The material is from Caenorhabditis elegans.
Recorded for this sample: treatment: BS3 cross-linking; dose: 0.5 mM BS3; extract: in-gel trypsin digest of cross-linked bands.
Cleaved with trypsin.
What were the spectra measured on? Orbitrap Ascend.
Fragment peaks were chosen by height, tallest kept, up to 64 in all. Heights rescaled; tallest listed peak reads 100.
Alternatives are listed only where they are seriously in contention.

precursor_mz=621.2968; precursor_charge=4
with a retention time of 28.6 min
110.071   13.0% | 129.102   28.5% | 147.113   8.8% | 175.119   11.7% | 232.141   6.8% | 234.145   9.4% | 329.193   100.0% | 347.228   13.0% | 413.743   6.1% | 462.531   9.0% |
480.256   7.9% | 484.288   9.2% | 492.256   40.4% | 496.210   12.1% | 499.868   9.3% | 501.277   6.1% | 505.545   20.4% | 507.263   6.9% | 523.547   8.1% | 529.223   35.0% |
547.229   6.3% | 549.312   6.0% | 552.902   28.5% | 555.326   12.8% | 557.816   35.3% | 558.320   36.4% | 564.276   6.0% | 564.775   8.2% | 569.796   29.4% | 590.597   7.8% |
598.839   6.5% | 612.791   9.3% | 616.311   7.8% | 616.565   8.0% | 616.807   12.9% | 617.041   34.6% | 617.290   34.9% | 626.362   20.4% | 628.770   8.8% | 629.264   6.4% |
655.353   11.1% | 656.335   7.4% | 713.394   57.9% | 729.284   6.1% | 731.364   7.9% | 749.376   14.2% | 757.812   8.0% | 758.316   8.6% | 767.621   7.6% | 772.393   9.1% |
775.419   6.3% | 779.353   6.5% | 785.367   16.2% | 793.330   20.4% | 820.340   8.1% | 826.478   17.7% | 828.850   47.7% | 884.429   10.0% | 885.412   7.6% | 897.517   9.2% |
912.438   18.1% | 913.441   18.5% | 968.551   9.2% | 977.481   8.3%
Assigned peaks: 147.11 (y1+); 234.15 (y2+); 347.23 (y3+); 484.29 (y4+); 555.33 (y5+); 626.36 (y6+); 713.39 (y7+); 826.48 (y8+); 413.74 (y8++); 897.52 (y9+); 968.55 (y10+); 785.37 (y21+++); 496.21 (b8++); 628.77 (b10++); 462.53 (b11+++); 757.81 (b12++); 505.55 (b12+++); 793.33 (b13++); 529.22 (b13+++); 828.85 (b14++); 552.90 (b14+++); 590.60 (b15+++); 779.35 (b21+++); 129.10 (y1-H2O+); 820.34 (b14-NH3++); 617.04 (precursor-NH3++++); 110.07 (immonium H); 617.29 (precursor-NH3++++ isotope); 758.32 (b12++ isotope)
First choice: KMEESRDDQHEEAALSAAHLSK (0.99)
Molecular formula: C101H164N32O39S
Calculated mass: 2481.1554 Da
Explained intensity: 51%
Bond coverage: 14 of 21
Organism: Caenorhabditis elegans
Neutral mass: 2481.158 Da
Stretches of unproven order: M2-D8, Q9-H10